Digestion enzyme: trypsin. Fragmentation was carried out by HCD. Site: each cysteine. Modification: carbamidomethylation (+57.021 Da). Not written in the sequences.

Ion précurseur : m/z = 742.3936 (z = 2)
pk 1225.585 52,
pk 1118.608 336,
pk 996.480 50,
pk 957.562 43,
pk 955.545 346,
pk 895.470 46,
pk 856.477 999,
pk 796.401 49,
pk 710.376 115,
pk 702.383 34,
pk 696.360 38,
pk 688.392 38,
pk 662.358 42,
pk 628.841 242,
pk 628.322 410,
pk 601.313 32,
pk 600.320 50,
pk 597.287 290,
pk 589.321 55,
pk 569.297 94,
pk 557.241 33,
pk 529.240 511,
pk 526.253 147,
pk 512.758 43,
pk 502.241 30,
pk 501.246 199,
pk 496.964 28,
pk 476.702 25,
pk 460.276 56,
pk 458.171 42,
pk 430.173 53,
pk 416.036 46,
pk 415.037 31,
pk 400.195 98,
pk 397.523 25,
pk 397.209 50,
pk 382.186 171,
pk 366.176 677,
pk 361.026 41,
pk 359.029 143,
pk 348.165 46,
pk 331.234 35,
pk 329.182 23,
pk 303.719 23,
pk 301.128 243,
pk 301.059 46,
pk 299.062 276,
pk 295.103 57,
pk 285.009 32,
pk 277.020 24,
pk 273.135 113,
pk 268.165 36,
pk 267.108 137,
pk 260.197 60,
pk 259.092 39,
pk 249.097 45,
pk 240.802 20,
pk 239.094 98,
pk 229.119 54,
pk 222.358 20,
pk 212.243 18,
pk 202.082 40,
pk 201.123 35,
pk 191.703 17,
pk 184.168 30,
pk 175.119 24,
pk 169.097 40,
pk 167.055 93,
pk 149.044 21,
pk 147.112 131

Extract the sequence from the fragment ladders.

The precursor is at m/z 742.3936, its charge is 2+, and its neutral mass is 1482.773 Da.

The y ladder begins at 19.018 (water plus a proton) and is read from the C-terminus:
y1 147.112: +128.094 = K
y2 260.197: +113.085 = L/I
y3 331.234: +71.037 = A
y4 460.276: +129.042 = E
y5 589.321: +129.045 = E
y6 688.392: +99.071 = V
y8 856.477: +168.085 = possibly A + P (order not shown)
y9 955.545: +99.068 = V
y10 1118.608: +163.063 = Y
Step from the final y ion to the whole peptide (MH+): 365.17 = an unresolved gap

b ladder from the N-terminus, baseline proton = 1.007:
b2 229.119: +228.112 = possibly D + L/I, or E + V, or M + P (order not shown)
b3 366.176: +137.057 = H
b4 529.240: +163.064 = Y
b? 796.401: +267.161 = an unresolved gap
b? 895.470: +99.069 = V

Sequence with mass gaps: (228.112 Da)HYV(168.085 Da)VEEALK. L stands for leucine or isoleucine, which have the same mass.

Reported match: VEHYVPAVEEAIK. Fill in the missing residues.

228.112 Da is VE, whose residues add up to 228.111.
168.085 Da is PA, whose residues add up to 168.090.
The peptide's calculated mass is 1482.772 Da.

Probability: 0.99
Peaks accounted for: 147.112 y1, 169.097 internal-PA, 201.123 a2, 229.119 b2, 249.097 internal-EH-H2O, 259.092 internal-EE, 260.197 y2, 267.108 internal-EH, 268.165 internal-VPA, 273.135 internal-HY-CO, 301.128 internal-HY, 331.234 y3, 348.165 b3-H2O, 366.176 b3, 397.209 internal-PAVE, 400.195 internal-HYV, 430.173 internal-EHY, 460.276 y4, 501.246 a4, 512.758 b9 2+, 526.253 internal-PAVEE, 529.240 b4, 589.321 y5, 597.287 internal-PAVEEA, 688.392 y6, 796.401 b7, 856.477 y8, 895.470 b8, 955.545 y9, 1118.608 y10